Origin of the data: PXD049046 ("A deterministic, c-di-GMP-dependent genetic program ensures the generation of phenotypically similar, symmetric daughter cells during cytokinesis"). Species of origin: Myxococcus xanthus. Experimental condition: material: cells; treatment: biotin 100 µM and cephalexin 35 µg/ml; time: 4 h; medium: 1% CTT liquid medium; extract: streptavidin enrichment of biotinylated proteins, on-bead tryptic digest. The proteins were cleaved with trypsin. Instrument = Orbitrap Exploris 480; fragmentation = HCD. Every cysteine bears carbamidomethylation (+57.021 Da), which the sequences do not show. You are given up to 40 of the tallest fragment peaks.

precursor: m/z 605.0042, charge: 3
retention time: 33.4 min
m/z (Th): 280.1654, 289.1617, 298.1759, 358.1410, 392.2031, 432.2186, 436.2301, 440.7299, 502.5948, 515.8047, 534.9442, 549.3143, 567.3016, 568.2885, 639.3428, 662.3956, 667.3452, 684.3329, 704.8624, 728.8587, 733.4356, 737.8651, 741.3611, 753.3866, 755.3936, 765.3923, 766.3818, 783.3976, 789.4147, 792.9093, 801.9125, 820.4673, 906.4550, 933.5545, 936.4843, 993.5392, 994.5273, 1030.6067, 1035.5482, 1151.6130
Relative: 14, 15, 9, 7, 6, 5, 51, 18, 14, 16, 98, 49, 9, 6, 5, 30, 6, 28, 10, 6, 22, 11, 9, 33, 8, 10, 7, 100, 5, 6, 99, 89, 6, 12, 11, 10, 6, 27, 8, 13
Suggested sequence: KANDPTGVPISALIFGGR (99%)
PTMs: none
Error: +0.8 ppm
Matched intensity: 60%
Cleavages seen: 9 of 17
Protein: Phosphoenolpyruvate carboxykinase [GTP] (pckG, A0AAE6KWQ7)
Location: 394-411
Peptide ends: one end was not made by the enzyme
Stretches of unproven order: K1-G7, G16-R18
What each peak is:
783.3976	b8
820.4673	y8
436.2301	y4
549.3143	y5
662.3956	y6
684.3329	b7
1030.6067	y10
733.4356	y7
440.7299	b9(2+)
515.8047	y10(2+)
289.1617	y3
280.1654	internal-PIS-H2O
1151.6130	b12
933.5545	y9
993.5392	b10
765.3923	b8-H2O
567.3016	b12-H2O(2+)
298.1759	internal-PIS
766.3818	b8-NH3
392.2031	b8(2+)
432.2186	b9-NH3(2+)